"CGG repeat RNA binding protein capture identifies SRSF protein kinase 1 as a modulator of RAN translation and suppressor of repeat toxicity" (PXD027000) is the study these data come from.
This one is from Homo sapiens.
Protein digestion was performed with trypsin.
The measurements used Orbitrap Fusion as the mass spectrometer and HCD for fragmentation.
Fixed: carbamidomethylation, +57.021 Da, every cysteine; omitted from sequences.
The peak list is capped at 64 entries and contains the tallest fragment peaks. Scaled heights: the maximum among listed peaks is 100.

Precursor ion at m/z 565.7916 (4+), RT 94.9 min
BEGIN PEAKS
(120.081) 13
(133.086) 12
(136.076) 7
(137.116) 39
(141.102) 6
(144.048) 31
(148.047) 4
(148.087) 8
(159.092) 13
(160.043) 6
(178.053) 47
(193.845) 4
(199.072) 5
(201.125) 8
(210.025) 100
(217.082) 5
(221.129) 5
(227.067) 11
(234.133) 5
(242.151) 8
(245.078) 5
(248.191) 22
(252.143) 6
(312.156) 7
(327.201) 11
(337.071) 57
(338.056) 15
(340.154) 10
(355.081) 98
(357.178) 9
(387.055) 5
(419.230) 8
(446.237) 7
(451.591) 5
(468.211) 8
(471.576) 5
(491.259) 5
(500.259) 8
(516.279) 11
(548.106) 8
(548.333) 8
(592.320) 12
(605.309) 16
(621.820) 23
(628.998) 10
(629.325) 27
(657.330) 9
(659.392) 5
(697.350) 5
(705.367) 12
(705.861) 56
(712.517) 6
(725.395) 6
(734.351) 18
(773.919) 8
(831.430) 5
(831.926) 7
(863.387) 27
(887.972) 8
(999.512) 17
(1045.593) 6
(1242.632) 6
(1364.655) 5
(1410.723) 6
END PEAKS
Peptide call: EDLQLDK[Label:13C(6)15N(2)]PASGVK[Label:13C(6)15N(2)]EEWYAR[Label:13C(6)15N(4)]
Confidence: firm, 99%
Modified residues: a heavy SILAC label on K7, a heavy SILAC label on K13 and a heavy SILAC label on R19
Monoisotopic mass: 2259.1382 Da
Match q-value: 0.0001
Protein's organism: Homo sapiens
Neutral mass: 2259.137 Da
Order not shown by the fragments: E1-D2, L3-Q4, S10-V12, Y17-R19
Peaks accounted for:
imm. Y 136.076
imm. W 159.092
a2 217.082
b2-H2O 227.067
b2 245.078
b3-H2O 340.154
int DLQ 357.178
y3 419.230
b4-H2O 468.211
y7-H2O 2+ 491.259
y7 2+ 500.259
y13 3+ 516.279
int PASGVK[Label:13C(6)15N(2)] 548.333
y15 3+ 592.320
y4 605.309
y10 2+ 621.820
y11 2+ 657.330
y12-NH3 2+ 697.350
y12 2+ 705.861
y5 734.351
y13 2+ 773.919
y14 2+ 831.430
y14 2+ iso1 831.926
y6 863.387
y15 2+ 887.972
y7 999.512
y10 1242.632
y12 1410.723